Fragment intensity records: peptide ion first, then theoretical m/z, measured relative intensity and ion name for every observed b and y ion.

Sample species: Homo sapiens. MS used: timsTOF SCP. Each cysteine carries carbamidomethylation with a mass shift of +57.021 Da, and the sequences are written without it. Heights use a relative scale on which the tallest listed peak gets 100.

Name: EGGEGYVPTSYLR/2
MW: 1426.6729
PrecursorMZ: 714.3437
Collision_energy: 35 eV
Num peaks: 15
244.093 87 b3
288.203 71 y2
373.135 87 b4
430.157 58 b5
451.266 81 y3
538.298 29 y4
593.220 74 b6
639.346 23 y5
692.289 86 b7
736.399 100 y6
789.341 43 b8
835.467 54 y7
890.389 84 b9
998.531 52 y8
1055.552 63 y9

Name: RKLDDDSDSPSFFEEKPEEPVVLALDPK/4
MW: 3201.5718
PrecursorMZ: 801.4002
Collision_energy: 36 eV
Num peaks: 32
244.166 65 y2
359.193 29 y3
378.237 88 y7^2+
398.287 62 b3
472.277 52 y4
473.217 100 b8^2+
476.297 86 y9^2+
513.314 47 b4
516.733 80 b9^2+
543.314 52 y5
565.260 69 b10^2+
653.866 54 y12^2+
656.398 53 y6
682.310 56 b12^2+
717.914 46 y13^2+
743.368 37 b6
755.466 37 y7
782.435 56 y14^2+
820.365 55 b14^2+
830.400 37 b7
846.956 92 y15^2+
854.535 6 y8
884.887 59 b15^2+
920.491 86 y16^2+
945.427 52 b8
951.587 30 y9
994.025 63 y17^2+
1032.459 44 b9
1086.067 51 y19^2+
1126.503 23 b19^2+
1187.097 61 y21^2+
1306.725 19 y12

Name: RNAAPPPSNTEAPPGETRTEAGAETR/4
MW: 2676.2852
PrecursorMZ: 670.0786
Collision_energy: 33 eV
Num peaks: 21
276.167 37 y2
342.188 31 b3
396.212 31 b8^2+
413.226 100 b4
503.757 52 b10^2+
510.278 25 b5
568.278 26 b11^2+
603.797 40 b12^2+
607.331 25 b6
687.834 32 y13^2+
736.360 44 y14^2+
771.879 37 y15^2+
791.416 8 b8
836.400 53 y16^2+
886.924 42 y17^2+
905.459 33 b9
987.462 7 y19^2+
1035.988 33 y20^2+
1084.514 3 y21^2+
1135.549 15 b11
1168.559 32 y23^2+

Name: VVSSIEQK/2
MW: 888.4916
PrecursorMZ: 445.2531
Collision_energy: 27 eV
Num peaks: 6
275.171 21 y2
404.214 35 y3
517.298 26 y4
604.330 29 y5
691.362 100 y6
790.430 31 y7

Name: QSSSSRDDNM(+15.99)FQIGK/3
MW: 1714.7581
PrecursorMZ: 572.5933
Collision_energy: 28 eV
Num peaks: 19
204.134 38 y2
317.218 41 y3
427.215 53 y7^2+
445.277 67 y4
542.242 57 y9^2+
592.345 42 y5
620.293 58 y10^2+
633.295 69 b6
636.251 100 b11^2+
663.809 61 y11^2+
700.281 45 b12^2+
707.325 60 y12^2+
739.381 54 y6
748.322 49 b7
750.841 43 y13^2+
794.357 31 y14^2+
853.424 50 y7
863.349 36 b8
968.451 28 y8

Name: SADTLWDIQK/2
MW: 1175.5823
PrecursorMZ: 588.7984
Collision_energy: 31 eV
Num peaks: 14
274.103 61 b3
275.171 47 y2
375.151 33 b4
388.255 41 y3
488.235 15 b5
503.282 61 y4
674.314 19 b6
689.362 100 y5
789.341 14 b7
802.446 25 y6
902.425 41 b8
903.493 38 y7
1018.520 17 y8
1089.557 12 y9

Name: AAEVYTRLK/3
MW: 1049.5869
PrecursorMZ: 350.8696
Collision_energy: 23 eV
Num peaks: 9
371.193 45 b4
390.242 83 y6^2+
416.298 69 y3
454.764 42 y7^2+
490.282 68 y8^2+
517.346 45 y4
680.409 100 y5
779.477 50 y6
908.520 15 y7

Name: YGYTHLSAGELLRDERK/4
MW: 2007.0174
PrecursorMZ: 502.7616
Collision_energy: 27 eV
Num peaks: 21
221.092 37 b2
303.214 40 y2
311.635 53 b5^2+
352.196 36 y5^2+
384.155 39 b3
408.738 20 y6^2+
411.693 56 b7^2+
432.257 42 y3
447.211 49 b8^2+
465.280 84 y7^2+
485.203 22 b4
547.283 32 y4
558.312 75 y9^2+
593.831 57 y10^2+
622.262 42 b5
637.347 60 y11^2+
693.889 100 y12^2+
703.385 13 y5
762.418 61 y13^2+
812.942 42 y14^2+
822.378 27 b7

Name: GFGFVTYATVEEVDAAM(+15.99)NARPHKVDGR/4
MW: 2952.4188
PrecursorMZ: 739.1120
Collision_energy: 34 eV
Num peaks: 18
262.119 40 b3
347.167 100 y3
409.187 51 b4
508.255 85 b5
575.315 37 y10^2+
609.303 42 b6
684.352 73 y12^2+
719.870 98 y13^2+
772.366 42 b7
777.384 77 y14^2+
808.442 23 y7
826.918 84 y15^2+
891.439 60 y16^2+
955.961 71 y17^2+
1005.495 81 y18^2+
1056.019 37 y19^2+
1091.537 88 y20^2+
1173.069 15 y21^2+

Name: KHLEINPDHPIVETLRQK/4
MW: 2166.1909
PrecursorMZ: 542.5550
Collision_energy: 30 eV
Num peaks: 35
266.161 23 b2
272.682 27 y4^2+
311.190 32 b5^2+
323.206 45 y5^2+
368.211 48 b6^2+
379.245 20 b3
387.727 14 y6^2+
431.272 30 y3
437.261 25 y7^2+
474.251 27 b8^2+
493.803 15 y8^2+
508.288 36 b4
542.330 100 y9^2+
542.780 22 b9^2+
544.357 21 y4
591.307 6 b10^2+
610.859 81 y10^2+
621.372 11 b5
645.404 40 y5
647.849 21 b11^2+
668.373 17 y11^2+
697.383 12 b12^2+
716.899 49 y12^2+
735.415 29 b6
761.904 13 b13^2+
773.920 19 y13^2+
774.447 55 y6
830.462 28 y14^2+
832.468 7 b7
873.515 31 y7
894.984 16 y15^2+
947.495 14 b8
951.526 10 y16^2+
986.599 44 y8
1083.652 23 y9

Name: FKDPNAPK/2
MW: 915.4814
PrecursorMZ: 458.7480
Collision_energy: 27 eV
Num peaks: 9
244.166 62 y2
315.203 28 y3
391.198 98 b3
429.246 61 y4
526.298 94 y5
602.293 32 b5
641.325 100 y6
673.330 49 b6
769.420 54 y7

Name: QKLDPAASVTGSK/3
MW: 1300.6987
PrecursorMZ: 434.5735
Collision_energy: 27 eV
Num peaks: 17
243.140 71 b4^2+
291.166 38 y3
327.184 56 b6^2+
392.214 100 y4
409.224 44 y9^2+
485.272 48 b4
491.282 53 y5
506.277 23 b10^2+
578.304 90 b12^2+
578.314 79 y6
582.325 57 b5
649.352 81 y7
653.362 26 b6
720.389 47 y8
724.399 18 b7
811.431 49 b8
817.441 43 y9